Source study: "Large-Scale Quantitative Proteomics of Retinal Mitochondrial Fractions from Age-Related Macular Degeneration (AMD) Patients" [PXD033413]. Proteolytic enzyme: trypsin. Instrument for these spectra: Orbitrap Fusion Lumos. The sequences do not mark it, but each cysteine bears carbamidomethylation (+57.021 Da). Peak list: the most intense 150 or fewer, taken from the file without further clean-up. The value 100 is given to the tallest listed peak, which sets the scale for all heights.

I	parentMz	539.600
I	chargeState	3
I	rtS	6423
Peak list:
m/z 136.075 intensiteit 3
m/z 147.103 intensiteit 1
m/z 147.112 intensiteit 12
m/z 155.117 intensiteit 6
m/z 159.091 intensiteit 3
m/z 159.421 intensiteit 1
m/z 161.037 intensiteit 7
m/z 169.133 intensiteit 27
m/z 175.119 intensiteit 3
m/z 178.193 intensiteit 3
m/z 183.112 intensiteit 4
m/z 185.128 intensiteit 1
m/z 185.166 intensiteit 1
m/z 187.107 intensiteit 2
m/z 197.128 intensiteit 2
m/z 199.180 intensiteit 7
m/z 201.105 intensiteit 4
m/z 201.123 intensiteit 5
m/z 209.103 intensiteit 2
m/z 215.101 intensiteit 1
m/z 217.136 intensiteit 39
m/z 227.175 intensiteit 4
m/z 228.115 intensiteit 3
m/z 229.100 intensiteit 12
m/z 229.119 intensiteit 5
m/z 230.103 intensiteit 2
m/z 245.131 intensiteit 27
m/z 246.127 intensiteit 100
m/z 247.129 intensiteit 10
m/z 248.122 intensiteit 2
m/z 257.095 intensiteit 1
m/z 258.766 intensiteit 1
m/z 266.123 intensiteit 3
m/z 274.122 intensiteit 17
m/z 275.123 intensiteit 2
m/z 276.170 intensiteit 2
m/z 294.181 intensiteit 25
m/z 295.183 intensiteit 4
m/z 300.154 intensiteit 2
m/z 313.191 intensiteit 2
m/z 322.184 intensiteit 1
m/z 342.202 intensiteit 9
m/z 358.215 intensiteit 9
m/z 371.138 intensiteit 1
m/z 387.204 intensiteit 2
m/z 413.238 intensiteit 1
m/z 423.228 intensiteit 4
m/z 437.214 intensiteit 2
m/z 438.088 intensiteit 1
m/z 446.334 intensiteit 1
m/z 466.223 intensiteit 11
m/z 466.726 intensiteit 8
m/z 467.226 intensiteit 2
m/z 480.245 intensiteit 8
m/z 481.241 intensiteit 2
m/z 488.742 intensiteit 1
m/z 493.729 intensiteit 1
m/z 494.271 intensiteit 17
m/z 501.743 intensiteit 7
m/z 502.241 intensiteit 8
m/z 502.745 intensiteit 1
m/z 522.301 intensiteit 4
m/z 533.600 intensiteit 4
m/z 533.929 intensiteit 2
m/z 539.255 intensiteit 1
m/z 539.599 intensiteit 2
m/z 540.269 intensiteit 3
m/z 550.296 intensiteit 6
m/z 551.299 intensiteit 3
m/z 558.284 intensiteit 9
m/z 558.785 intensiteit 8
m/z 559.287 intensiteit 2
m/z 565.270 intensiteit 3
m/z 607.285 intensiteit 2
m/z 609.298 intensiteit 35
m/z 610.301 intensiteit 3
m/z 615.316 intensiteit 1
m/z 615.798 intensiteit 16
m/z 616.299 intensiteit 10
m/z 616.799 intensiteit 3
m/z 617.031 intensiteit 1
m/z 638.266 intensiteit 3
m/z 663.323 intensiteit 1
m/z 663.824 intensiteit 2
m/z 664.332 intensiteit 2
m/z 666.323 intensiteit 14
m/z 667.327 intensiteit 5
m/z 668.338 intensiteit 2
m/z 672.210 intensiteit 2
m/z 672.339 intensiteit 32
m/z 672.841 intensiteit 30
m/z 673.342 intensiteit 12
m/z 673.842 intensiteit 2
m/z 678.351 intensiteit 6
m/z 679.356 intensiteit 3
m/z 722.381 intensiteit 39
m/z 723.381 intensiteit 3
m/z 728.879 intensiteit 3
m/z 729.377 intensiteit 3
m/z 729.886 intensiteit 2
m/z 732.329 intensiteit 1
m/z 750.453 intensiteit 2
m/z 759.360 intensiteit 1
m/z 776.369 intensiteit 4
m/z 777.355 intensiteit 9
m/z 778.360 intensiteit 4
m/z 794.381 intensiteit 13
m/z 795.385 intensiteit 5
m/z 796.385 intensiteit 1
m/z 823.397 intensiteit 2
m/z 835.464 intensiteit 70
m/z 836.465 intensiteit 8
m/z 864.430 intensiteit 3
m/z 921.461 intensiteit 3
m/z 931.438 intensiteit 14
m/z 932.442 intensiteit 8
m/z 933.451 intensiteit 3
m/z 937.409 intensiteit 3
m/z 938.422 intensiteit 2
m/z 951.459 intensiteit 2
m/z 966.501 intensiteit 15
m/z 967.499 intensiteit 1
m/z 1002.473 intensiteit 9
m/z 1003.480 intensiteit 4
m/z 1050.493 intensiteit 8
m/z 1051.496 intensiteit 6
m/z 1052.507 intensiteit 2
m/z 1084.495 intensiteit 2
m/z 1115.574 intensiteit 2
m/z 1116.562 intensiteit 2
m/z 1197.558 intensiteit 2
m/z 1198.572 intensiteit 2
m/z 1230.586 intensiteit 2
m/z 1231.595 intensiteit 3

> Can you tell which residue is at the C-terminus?
Lysine, i.e. K.

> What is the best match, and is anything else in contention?
CILDLAHQWGEFK
Estimated probability: 99%

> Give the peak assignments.
y1 147.112, imm W 159.091, int. LA 185.128, int. IL-28 199.180, int. LD-28 201.123, int. AH 209.103, int. IL 227.175, int. LD 229.119, a2 246.127, a2 M+1 247.129, int. HQ 266.123, b2 274.122, b2 M+1 275.123, y2-18 276.170, y2 294.181, y2 M+1 295.183, int. DLA 300.154, int. ILD 342.202, b3 387.204, int. LDLA 413.238, y3 423.228, int. DLAH 437.214, y7^2+ 466.223, y7^2+ M+1 466.726, y7^2+ M+2 467.226, y4 480.245, y8^2+ 501.743, y8^2+ M+1 502.241, y8^2+ M+2 502.745, parent-18^3+ 533.600, parent-18^3+ M+1 533.929, parent^3+ 539.599, y9^2+ 558.284, y9^2+ M+1 558.785, y9^2+ M+2 559.287, y10-17^2+ 607.285, b5 615.316, y10^2+ 615.798, y10^2+ M+1 616.299, y10^2+ M+2 616.799, y11-17^2+ 663.824, y11-17^2+ M+1 664.332, y5 666.323, y5 M+1 667.327, b6-18 668.338, y11^2+ 672.339, y11^2+ M+1 672.841, y11^2+ M+2 673.342, y11^2+ M+3 673.842, y12^2+ 728.879, y12^2+ M+1 729.377, y6-18 776.369, y6-17 777.355, y6-17 M+1 778.360, y6 794.381, y6 M+1 795.385, y6 M+2 796.385, y7 931.438, y7 M+1 932.442, y7 M+2 933.451, y8 1002.473, y8 M+1 1003.480, y10 1230.586, y10 M+1 1231.595
Another precursor seems to contribute: LMLLDATFR [z=2] - y1 175.119, b2 245.131, y2 322.184, b3 358.215, y4 494.271, y5 609.298, y6 722.381, y7 835.464, y8 966.501